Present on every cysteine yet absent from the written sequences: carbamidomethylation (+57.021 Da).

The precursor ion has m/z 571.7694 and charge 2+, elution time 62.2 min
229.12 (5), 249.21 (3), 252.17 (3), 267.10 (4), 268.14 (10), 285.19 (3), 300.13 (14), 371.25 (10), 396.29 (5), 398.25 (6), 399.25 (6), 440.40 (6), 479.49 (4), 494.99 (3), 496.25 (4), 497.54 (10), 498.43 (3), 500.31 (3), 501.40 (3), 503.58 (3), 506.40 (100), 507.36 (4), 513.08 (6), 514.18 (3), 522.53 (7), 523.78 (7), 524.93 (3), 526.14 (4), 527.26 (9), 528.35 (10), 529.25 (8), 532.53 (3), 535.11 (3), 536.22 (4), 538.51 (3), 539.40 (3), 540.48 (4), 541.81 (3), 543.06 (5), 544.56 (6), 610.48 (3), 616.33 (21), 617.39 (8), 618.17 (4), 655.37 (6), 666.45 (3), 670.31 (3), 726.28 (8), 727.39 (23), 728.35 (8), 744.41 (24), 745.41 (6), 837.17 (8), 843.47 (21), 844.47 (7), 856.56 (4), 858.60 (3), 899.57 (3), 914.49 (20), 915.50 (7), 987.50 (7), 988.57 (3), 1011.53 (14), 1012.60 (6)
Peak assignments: 285.19 y2 +EH, 398.25 y3 +I, 529.25 y4 +M, 616.33 y5 +S, 744.41 y6 +Q, 843.47 y7 +V, 914.49 y8 +A, 1011.53 y9 +P, 506.40 y9^2, 229.12 b2 +MP, 300.13 b3 +A, 399.25 b4 +V, 527.26 b5 +Q, 745.41 b7 +SM, 858.60 b8 +I, 987.50 b9 +E, 267.10 y2-H2O, 268.14 y2-NH3, 726.28 y6-H2O, 371.25 a4, 727.39 b7-H2O or y6-NH3, 617.39 y5 isotope, 844.47 y7 isotope, 915.50 y8 isotope, 988.57 b9 isotope, 1012.60 y9 isotope
Peptide call: MPAVQSMIEH
Posterior probability: 0.99
Elemental formula: C48H79N13O15S2
Monoisotopic mass: 1141.5260 Da
Precursor error: -1.5 ppm
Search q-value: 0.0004
From protein: Chaperone protein DnaK (dnaK, Q49539)
Protein positions: 318-327
Taxon: Mesomycoplasma hyopneumoniae
Cleavage: one end was not made by the enzyme
Order not fixed by the main ion series: none

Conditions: Species listed for the study: Mesomycoplasma hyopneumoniae 232 and Mycoplasma feriruminatoris. Sample details: strain: 232; material: cells; medium: Hayflick medium without glucose with 0.5% sodium pyruvate; time: 48 h growth. The protein sample was treated with trypsin for digestion. Which instrument and fragmentation? LTQ Orbitrap Velos and CID. Fragment m/z values are accurate only to about 0.5.